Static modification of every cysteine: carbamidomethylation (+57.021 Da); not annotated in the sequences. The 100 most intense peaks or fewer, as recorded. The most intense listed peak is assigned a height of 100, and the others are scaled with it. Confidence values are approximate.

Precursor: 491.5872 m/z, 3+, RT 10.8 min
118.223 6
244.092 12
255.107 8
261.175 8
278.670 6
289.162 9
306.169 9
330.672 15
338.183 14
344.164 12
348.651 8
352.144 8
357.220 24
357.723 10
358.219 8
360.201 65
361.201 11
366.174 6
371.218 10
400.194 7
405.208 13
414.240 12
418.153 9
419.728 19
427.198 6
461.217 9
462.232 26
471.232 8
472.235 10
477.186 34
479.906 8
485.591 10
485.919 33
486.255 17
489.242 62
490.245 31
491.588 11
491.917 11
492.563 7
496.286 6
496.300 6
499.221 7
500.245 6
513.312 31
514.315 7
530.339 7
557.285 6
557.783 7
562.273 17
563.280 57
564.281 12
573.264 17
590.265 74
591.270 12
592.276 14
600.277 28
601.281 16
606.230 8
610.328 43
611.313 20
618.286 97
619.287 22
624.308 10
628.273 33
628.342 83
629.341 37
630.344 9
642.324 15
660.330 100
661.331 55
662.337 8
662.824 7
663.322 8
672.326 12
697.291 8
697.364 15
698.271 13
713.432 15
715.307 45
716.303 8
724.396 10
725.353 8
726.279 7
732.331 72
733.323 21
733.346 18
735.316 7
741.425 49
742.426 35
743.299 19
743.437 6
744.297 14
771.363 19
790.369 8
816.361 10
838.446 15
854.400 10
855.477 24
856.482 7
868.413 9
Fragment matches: y2 +NR 289.16; y3 +A 360.20; y4 +E 489.24; y5 +E 618.29; y6 +N 732.33; b4 513.31; b5 +D 628.34; b6 +L 741.43; b6^2 371.22; b7 +N 855.48; b9^2 +EE 557.29; y4-H2O 471.23; y5-H2O 600.28; y6-NH3 715.31; b4-NH3 496.29; b5-H2O 610.33; b5-NH3 611.31; b6-NH3 724.40; b7-NH3 838.45; b7-NH3^2 419.73; a6 713.43; parent-H2O^3 485.59; parent-NH3^3 485.92; parent^3 491.59; int(NE) 244.09; int(RIDD) 500.25; y3 13C 361.20; parent-NH3^3 13C 486.26; y4 13C 490.25; b4 13C 514.32; b9^2 13C 557.78; y5-H2O 13C 601.28; y5 13C 619.29; b5 13C 629.34; b5 13C2 630.34; b6 13C 742.43; b7 13C 856.48
Interpretation: KRIDDLNEEANR
Probability: 0.99
Molecular formula: C59H101N21O23
Calculated mass: 1471.7379 Da
Error: +1.3 ppm
Explained intensity: 50%
Bond coverage: 7 of 11
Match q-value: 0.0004
Measured neutral mass: 1471.740 Da
Residues the ladder does not order: K1-D4, N11-R12

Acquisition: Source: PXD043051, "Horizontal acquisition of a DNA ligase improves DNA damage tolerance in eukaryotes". The sample was obtained from Adineta vaga. Sample details: material: whole animal soluble protein extract. The proteins were cleaved with trypsin. The mass spectrometer used for acquisition was timsTOF Pro.